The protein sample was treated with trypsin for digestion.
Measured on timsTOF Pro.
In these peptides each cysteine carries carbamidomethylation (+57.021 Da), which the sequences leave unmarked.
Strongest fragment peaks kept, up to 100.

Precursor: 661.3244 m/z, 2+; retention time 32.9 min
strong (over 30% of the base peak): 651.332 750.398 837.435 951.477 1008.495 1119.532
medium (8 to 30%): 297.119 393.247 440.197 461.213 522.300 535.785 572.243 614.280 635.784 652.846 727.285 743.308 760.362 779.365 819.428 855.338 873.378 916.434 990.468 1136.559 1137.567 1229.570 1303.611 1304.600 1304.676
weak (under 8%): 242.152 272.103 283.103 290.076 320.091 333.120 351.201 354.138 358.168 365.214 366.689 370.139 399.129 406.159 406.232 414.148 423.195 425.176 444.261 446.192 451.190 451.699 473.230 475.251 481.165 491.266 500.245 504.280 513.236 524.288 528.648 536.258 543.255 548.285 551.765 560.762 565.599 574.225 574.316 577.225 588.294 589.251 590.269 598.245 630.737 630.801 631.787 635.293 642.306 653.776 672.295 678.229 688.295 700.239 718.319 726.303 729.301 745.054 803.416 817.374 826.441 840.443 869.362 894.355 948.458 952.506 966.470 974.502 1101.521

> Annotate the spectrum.
| m/z | ion |
|---|---|
| 393.247 | y3 +FVK |
| 522.300 | y4 +E |
| 651.332 | y5 +E |
| 750.398 | y6 +V |
| 837.435 | y7 +S |
| 951.477 | y8 +N |
| 1008.495 | y9 +G |
| 1136.559 | y10 +Q |
| 572.243 | b6 |
| 504.280 | y4-H2O |
| 819.428 | y7-H2O |
| 1119.532 | y10-NH3 |
| 297.119 | b3-NH3 |
| 354.138 | b4-NH3 |
| 406.159 | internal-EEF |

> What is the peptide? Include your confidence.
GQQGNSVEEFVK (99%)

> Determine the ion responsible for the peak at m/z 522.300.
You are looking at y4 at m/z 522.300, which corresponds to the last 4 residues (EFVK), charge 1+.

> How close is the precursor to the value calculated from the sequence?
The theoretical m/z is 661.3228, which gives an error of +2.5 ppm.